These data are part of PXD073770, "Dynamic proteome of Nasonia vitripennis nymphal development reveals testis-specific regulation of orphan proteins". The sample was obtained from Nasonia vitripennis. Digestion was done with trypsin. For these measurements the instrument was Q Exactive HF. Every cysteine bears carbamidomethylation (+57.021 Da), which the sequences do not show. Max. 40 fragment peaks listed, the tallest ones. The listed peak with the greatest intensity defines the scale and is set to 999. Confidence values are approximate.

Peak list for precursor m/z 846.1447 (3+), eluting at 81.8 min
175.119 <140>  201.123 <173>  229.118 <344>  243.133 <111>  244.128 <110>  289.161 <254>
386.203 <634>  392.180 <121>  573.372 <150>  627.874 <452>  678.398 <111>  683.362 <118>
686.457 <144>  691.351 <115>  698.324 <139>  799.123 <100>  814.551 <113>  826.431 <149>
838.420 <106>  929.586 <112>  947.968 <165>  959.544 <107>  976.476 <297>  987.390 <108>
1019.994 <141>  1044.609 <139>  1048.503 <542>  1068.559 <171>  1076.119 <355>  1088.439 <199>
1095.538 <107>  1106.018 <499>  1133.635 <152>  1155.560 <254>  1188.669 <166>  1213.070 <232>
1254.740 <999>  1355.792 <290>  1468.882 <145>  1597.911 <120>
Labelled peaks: [(175.119, "y1"), (573.372, "y5"), (686.457, "y6"), (814.551, "y7"), (929.586, "y8"), (1044.609, "y9"), (1254.740, "y11"), (627.874, "y11++"), (1355.792, "y12"), (678.398, "y12++"), (1468.882, "y13"), (1597.911, "y14"), (1076.119, "y19++"), (1133.635, "y20++"), (386.203, "b4"), (826.431, "b8"), (1068.559, "b10"), (1188.669, "y21-H2O++"), (201.123, "int. SL"), (229.118, "int. LD"), (243.133, "int. LE"), (244.128, "int. KD"), (683.362, "int. PETILE")]
Sequence: AAKDPETILELTPLDDKIVSLVR, 0.99
Modifications: none | Molecular formula: C113H194N28O37 | Monoisotopic mass: 2535.4160 Da | Mass error: -1.5 ppm | Matched intensity: 61% | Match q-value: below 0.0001 | Observed mass: 2535.412 Da | Residues whose order the peaks leave open: A1-K3, P5-I8, P13-L14, V19-V22